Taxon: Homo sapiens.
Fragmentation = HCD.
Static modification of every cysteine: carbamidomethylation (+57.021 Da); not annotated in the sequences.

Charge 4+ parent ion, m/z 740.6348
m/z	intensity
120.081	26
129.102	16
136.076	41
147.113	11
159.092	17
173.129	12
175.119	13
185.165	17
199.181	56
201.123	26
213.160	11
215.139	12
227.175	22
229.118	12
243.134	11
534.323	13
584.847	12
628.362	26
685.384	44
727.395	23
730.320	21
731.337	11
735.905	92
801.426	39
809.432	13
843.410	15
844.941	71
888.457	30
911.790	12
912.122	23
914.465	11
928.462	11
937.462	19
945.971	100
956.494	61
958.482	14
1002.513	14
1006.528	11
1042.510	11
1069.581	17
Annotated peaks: y18^2+ = 945.971 | y14^2+ = 735.905 | y16^2+ = 844.941 | b8 = 956.494 | a2 = 199.181 | y13^2+ = 685.384 | y15^2+ = 801.426 | y17^2+ = 888.457 | y12^2+ = 628.362 | internal-VT = 201.123 | y25^3+ isotope = 912.122 | y14-17^2+ = 727.395 | b2 = 227.175 | y18-17^2+ = 937.462 | b9 = 1069.581 | y19^2+ = 1002.513 | y1 = 175.119 | y10^2+ = 534.323 | y11^2+ = 584.847 | internal-VT-28 = 173.129 | internal-ID = 229.118 | y25^3+ = 911.790 | internal-TL = 215.139 | internal-LE = 243.134
Candidate: IIDKLEEDIN[Deamidated]SSMTNSTAASRPPVTLR (90%)
Calculated mass: 2958.4968 Da; Explained intensity: 75%; Protein: Poly(rC)-binding protein 1 (PCBP1, Q15365); Position in protein: 75-101; Organism: Homo sapiens; Neutral mass: 2958.510 Da; Order not fixed by the main ion series: D3-D8, A18-L26